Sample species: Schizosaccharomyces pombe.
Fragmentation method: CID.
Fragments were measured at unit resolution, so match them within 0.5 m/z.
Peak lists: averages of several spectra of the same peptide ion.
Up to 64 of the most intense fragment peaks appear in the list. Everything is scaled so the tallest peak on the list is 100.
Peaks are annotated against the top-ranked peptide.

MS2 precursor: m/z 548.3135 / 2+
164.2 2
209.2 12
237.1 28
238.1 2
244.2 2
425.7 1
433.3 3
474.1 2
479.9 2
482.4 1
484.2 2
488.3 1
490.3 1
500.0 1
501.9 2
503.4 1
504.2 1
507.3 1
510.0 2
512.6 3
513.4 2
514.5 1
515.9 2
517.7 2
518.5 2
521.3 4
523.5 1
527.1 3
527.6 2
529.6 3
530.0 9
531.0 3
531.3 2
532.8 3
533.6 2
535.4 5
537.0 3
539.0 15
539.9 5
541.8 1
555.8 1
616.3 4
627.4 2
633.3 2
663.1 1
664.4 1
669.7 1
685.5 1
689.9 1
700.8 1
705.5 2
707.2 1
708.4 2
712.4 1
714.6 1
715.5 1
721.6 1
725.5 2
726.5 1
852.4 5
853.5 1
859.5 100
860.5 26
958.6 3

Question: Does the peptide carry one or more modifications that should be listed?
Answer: None to report.

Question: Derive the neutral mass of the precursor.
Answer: By the relation M = (m/z − 1.00728) × 2, M is 1094.612 Da.

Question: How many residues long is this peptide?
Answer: 9 amino acid residues.

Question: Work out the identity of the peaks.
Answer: 859.5 (y_7) | 958.6 (y_8) | 479.9 (y_8 2+) | 237.1 (b_2) | 852.4 (b_7) | 616.3 (y_5-NH3) | 209.2 (a_2) | 539.0 (precursor-H2O 2+) | 853.5 (b_7 iso1) | 860.5 (y_7 iso1)

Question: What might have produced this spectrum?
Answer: HVPEYLLPK
Posterior probability: 85%